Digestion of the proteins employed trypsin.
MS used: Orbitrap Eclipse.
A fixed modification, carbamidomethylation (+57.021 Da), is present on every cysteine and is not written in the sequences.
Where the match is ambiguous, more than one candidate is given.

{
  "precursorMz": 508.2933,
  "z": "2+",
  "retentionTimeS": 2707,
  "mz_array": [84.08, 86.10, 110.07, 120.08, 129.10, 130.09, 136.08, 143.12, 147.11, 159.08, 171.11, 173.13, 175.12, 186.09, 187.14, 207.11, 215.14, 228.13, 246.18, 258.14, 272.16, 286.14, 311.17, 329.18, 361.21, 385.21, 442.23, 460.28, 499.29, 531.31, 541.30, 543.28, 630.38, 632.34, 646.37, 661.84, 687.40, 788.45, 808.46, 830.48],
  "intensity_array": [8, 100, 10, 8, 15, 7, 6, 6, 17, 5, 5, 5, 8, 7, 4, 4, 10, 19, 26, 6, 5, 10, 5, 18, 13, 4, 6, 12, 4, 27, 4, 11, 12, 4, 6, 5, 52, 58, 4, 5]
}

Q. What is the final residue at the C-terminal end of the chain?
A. Lysine, symbol K.

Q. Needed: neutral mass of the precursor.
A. The expression (m/z − 1.00728) × 2 evaluates to 1014.572 Da.

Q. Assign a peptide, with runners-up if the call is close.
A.
1. GGITGVAVDVK (99%)

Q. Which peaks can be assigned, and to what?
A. 86.10 = imm(L/I); 788.45 = y8+; 687.40 = y7+; 531.31 = y5+; 246.18 = y2+; 228.13 = b3+; 329.18 = b4+; 147.11 = y1+; 129.10 = y1-H2O+; 361.21 = y3+; 460.28 = y4+; 630.38 = y6+; 286.14 = int(AVD); 215.14 = int(IT); 84.08 = imm(K-NH3); 130.09 = y1-NH3+; 258.14 = int(TGV); 143.12 = int(GI-CO); 171.11 = int(GI); 311.17 = b4-H2O+; 159.08 = int(TG); 272.16 = int(GIT); 187.14 = int(IT-CO); 385.21 = int(VAVD); 499.29 = precursor-H2O++